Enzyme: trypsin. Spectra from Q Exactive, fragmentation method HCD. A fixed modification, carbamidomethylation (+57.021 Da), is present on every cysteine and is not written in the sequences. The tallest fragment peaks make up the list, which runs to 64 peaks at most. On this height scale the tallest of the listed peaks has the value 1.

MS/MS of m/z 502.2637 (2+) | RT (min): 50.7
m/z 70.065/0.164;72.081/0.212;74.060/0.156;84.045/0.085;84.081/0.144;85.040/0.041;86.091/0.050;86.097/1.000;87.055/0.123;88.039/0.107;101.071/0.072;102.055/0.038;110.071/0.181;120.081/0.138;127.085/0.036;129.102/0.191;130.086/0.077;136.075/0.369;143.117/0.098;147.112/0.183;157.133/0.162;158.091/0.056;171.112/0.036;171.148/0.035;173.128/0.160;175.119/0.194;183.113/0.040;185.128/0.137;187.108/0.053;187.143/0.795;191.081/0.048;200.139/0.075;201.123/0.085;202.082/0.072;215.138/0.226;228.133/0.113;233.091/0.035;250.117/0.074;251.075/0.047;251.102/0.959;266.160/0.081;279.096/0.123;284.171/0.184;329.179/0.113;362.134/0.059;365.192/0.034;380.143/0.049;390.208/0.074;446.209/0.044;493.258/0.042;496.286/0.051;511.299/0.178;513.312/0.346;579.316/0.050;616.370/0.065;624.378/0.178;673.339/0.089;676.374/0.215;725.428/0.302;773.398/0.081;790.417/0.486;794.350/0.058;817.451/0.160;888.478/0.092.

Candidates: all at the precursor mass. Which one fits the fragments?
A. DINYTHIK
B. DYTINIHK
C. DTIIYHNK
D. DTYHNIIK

Result: B, DYTINIHK.

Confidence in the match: near certain, 99%
Fragment ions: 147.112: y1, 284.171: y2, 511.299: y4, 624.378: y5, 725.428: y6, 279.096: b2, 380.143: b3, 129.102: y1-18, 130.086: y1-17, 266.160: y2-18, 362.134: b3-18, 88.039: a1, 251.102: a2, 493.258: prec-18^2+, 187.143: internal TI-28, 200.139: internal IN-28, 215.138: internal TI, 228.133: internal IN, 329.179: internal TIN, 365.192: internal NIH, 74.060: imm T, 84.081: imm K-17, 86.097: imm L/I, 87.055: imm N, 110.071: imm H, 136.075: imm Y